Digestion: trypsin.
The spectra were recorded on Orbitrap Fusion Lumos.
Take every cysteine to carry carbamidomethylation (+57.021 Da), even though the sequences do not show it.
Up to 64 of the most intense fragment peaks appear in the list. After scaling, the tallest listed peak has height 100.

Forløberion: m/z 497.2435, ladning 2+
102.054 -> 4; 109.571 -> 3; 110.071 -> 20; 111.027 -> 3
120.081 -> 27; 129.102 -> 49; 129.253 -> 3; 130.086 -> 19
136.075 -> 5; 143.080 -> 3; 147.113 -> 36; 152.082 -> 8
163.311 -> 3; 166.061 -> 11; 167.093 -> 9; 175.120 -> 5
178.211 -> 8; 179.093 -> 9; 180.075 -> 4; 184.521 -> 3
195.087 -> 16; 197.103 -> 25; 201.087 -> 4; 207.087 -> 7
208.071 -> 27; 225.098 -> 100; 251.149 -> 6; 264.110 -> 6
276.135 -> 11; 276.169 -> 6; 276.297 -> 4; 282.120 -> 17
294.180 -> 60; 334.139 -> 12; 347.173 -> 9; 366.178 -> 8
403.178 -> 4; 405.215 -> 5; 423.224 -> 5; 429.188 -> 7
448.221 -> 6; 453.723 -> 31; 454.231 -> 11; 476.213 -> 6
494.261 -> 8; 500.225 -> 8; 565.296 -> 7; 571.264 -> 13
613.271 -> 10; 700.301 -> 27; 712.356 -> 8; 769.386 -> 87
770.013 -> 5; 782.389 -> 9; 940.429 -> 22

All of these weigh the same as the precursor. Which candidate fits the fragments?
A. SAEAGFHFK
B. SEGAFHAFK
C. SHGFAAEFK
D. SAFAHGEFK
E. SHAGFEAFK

SHGFAAEFK (C).

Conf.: near certain
Peak identities:
147.113 y1
294.180 y2
423.224 y3
494.261 y4
565.296 y5
769.386 y7
453.723 y8(2+)
225.098 b2
282.120 b3
429.188 b4
500.225 b5
571.264 b6
700.301 b7
129.102 y1-18
130.086 y1-17
276.169 y2-18
405.215 y3-18
207.087 b2-18
264.110 b3-18
197.103 a2
143.080 AA internal
167.093 HG-28 internal
195.087 HG internal
201.087 AE internal
276.135 GFA internal
347.173 GFAA internal
102.054 E immonium
110.071 H immonium
120.081 F immonium